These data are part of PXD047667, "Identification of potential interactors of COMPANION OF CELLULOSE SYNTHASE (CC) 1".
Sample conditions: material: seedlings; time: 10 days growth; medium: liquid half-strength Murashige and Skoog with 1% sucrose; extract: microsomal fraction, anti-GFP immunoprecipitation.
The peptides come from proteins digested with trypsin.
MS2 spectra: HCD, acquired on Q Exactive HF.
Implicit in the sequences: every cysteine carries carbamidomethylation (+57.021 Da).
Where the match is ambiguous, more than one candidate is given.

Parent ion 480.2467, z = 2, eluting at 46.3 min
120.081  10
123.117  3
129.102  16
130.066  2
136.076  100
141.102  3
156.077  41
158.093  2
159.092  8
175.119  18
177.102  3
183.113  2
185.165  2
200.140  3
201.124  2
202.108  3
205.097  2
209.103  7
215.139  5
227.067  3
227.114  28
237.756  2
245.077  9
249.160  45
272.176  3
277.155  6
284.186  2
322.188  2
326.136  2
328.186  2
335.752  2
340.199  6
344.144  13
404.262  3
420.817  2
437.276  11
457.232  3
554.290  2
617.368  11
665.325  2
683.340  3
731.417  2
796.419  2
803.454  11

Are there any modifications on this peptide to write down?
No.

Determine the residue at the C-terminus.
H, histidine.

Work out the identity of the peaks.
immonium Y (136.076); a_2 (249.160); y_1 (156.077); y_2 (227.114); internal EDV (344.144); internal ED (245.077); y_2-H2O (209.103); b_2 (277.155); y_3 (340.199); y_6 (683.340); internal ED-H2O (227.067); internal LEDV (457.232); y_7 (796.419); y_6-H2O (665.325); internal EDV-H2O (326.136); y_5 (554.290); internal DVI (328.186); y_3-H2O (322.188)

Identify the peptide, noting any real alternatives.
YLEDVIAH (prob. 0.99)